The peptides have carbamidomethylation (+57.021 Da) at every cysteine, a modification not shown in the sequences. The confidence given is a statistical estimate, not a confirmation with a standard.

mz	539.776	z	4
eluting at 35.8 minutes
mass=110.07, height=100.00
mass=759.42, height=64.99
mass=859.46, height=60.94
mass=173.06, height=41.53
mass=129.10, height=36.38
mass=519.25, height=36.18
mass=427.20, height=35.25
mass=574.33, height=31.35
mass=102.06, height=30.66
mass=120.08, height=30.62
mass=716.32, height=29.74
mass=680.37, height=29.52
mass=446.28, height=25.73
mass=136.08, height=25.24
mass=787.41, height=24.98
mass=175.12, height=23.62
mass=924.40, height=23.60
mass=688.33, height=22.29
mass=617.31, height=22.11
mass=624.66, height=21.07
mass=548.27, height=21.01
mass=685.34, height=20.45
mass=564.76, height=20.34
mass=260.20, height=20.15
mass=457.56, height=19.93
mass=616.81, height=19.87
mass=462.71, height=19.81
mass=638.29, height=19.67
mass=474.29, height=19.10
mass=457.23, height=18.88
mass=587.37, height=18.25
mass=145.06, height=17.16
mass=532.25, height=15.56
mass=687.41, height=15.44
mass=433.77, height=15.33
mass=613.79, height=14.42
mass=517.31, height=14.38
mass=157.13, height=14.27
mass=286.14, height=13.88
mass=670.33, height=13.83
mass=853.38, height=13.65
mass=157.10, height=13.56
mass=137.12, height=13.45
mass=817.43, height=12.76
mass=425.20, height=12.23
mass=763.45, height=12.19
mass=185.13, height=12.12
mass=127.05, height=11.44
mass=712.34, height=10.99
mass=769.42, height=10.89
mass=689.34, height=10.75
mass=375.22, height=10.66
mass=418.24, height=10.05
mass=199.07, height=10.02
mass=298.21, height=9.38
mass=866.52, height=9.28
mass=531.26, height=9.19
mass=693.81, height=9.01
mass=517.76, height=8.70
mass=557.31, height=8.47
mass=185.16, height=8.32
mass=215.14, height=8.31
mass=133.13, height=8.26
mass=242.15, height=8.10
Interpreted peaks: 102.06: a1; 110.07: immonium H; 136.08: immonium Y; 175.12: y1; 418.24: y3; 457.23: y11^3+; 457.56: y11^3+ iso1; 517.31: y4; 548.27: b10^2+; 613.79: b11^2+; 616.81: y10^2+; 617.31: b5; 670.33: b12^2+; 680.37: y5; 685.34: y11^2+; 787.41: b7; 817.43: y6
Best candidate: ERPAYAVHGNMLHYVKDR
ID confidence: 99%
Close rivals: n/a
Chemical formula: C95H146N30O26S | Bond coverage: 10 of 17 | Protein: Coatomer subunit alpha (COPA, P53621) | Protein positions: 322-339 | Protein's organism: Homo sapiens | Precursor neutral mass: 2155.075 Da

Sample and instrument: Species: Homo sapiens. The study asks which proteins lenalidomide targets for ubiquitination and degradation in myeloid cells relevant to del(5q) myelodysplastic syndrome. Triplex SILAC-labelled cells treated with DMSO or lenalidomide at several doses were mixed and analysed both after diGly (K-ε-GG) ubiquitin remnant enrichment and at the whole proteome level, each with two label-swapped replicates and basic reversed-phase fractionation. Sample details: extract: whole proteome; method: triplex SILAC (light/medium/heavy), basic reversed-phase fractionation, Q Exactive; silac mix: light lenalidomide 1 uM, medium lenalidomide 10 uM, heavy DMSO; fraction: 09. Digestion was done with trypsin. Fragmentation | HCD.